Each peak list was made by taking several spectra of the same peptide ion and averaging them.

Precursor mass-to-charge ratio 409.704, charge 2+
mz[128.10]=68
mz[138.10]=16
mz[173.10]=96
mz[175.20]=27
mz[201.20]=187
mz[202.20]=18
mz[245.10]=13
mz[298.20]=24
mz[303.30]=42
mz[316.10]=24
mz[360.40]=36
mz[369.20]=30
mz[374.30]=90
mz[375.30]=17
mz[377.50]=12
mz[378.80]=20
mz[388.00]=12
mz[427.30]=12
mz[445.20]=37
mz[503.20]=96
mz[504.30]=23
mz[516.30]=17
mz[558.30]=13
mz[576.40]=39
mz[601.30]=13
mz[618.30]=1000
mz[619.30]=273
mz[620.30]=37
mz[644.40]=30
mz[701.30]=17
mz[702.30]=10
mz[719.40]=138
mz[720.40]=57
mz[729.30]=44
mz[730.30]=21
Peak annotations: 175.20 -> y1 +R | 303.30 -> y2 +Q | 374.30 -> y3 +A | 503.20 -> y4 +E | 618.30 -> y5 +D | 719.40 -> y6 +T | 360.40 -> y6++ | 201.20 -> b2 +VT | 316.10 -> b3 +D | 445.20 -> b4 +E | 516.30 -> b5 +A | 644.40 -> b6 +Q | 298.20 -> b3-H2O | 173.10 -> a2 | 375.30 -> y3 isotope | 504.30 -> y4 isotope | 619.30 -> y5 isotope | 720.40 -> y6 isotope
Possible peptides:
#1 VTDEAQR 0.99
Matched intensity: 85% | Cleavages seen: 6 of 6

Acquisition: This sample is of Escherichia coli origin. How were the ions fragmented? By CID. Fragment m/z values are accurate only to about 0.5.